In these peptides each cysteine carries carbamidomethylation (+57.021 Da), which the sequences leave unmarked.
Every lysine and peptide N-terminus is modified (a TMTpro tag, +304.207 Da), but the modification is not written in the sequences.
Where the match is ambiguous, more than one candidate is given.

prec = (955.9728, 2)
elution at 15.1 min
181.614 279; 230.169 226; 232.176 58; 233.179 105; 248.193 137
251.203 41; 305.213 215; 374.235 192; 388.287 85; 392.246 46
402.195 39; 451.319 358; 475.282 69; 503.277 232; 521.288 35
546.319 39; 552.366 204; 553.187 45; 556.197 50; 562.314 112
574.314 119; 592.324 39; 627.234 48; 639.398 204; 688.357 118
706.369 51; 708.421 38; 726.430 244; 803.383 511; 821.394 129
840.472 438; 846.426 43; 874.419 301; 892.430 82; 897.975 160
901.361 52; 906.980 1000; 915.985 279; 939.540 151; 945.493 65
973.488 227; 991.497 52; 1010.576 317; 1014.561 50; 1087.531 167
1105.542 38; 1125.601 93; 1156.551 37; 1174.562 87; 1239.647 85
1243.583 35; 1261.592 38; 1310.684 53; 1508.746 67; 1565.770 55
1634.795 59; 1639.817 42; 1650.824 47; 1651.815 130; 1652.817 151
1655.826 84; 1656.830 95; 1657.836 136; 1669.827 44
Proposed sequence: S[Phospho]EANDAVNSSTK
Posterior probability: 0.99
PTMs: phosphorylation on S1 | Elemental formula: C63[13C]14H130N17[15N]4O32P | Precursor error: +1.6 ppm | Protein: Protein CASC3 (CASC3, O15234) | Protein positions: 117-128 | Protein's organism: Homo sapiens | Observed mass: 1909.931 Da
Ions assigned: precursor-H3PO4++ 906.980, b5-H3PO4 803.383, y5 840.472, y1 451.319, y7 1010.576, b6-H3PO4 874.419, y4 726.430, b2-H3PO4 503.277, b7-H3PO4 973.488, intact tag 305.213, y3 639.398, y2 552.366, b8-H3PO4 1087.531, y6 939.540, b3-H3PO4 574.314, b4-H3PO4 688.357, y8 1125.601, b9-H3PO4 1174.562, y9 1239.647, y10 1310.684, b5 901.361, y4-H2O 708.421, b10-H3PO4 1261.592

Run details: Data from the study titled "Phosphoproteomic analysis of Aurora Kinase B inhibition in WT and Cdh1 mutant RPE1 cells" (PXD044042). The sample was prepared from Homo sapiens. Conditions of this sample: strain: RPE1; material: cells; tmt mix: wild type and Cdh1 mutant, barasertib and untreated. Digestion was done with trypsin. Fragmentation: HCD; instrument: Orbitrap Eclipse.